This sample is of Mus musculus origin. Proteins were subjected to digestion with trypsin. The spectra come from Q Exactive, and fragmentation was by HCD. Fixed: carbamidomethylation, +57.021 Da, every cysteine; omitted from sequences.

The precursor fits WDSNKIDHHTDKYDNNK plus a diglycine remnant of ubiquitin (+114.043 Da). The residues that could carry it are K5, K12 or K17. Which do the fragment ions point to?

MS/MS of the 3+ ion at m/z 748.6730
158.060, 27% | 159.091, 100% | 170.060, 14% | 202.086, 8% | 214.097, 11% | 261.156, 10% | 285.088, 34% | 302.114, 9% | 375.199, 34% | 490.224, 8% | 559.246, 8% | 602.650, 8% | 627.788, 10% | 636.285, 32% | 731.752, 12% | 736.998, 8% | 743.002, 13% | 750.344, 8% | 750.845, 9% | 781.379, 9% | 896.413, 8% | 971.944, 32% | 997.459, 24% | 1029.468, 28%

K5 fits y10++ at 636.285, y6 at 781.379 and y8 at 997.459; the alternative, K12, fails to. y10++ at 636.285, y6 at 781.379 and y8 at 997.459: consistent with K5, not with K17. So it is K5: WDSNK(+114.04)IDHHTDKYDNNK.

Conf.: 99%
Peak assignments:
ion	m/z
immonium W	159.091
y3	375.199
y10++	636.285
y15++	971.944
y16++	1029.468
y8	997.459
prec-NH3+++	743.002
y10-NH3++	627.788
y2	261.156
b2	302.114
y12++ iso1	750.845
y6	781.379
y7	896.413
y12++	750.344
y9-NH3++	559.246
y4	490.224